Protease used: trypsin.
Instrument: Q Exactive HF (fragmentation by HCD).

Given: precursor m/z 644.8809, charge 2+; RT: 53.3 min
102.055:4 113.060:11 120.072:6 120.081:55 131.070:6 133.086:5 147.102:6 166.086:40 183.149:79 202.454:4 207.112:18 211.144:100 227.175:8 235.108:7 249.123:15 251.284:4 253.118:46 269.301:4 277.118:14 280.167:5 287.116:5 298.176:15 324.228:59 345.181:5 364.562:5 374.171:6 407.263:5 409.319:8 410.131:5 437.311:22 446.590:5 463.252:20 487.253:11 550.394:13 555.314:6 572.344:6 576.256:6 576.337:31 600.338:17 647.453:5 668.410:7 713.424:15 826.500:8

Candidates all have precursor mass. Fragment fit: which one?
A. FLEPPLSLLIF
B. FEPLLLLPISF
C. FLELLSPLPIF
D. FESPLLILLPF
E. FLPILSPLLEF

Choose B, FEPLLLLPISF. Matched b and y fragment ions: 2 for A, 10 for B, 1 for C, 2 for D and 1 for E.

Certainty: near certain, 99%
Annotation:
166.086,y(1)
253.118,y(2)
463.252,y(4)
576.337,y(5)
277.118,b(2)
374.171,b(3)
487.253,b(4)
600.338,b(5)
713.424,b(6)
826.500,b(7)
235.108,y(2)-H2O
249.123,a(2)
572.344,a(5)
280.167,internal PIS-H2O
298.176,internal PIS
324.228,internal PLL
437.311,internal PLLL
550.394,internal PLLLL
102.055,E immonium
120.081,F immonium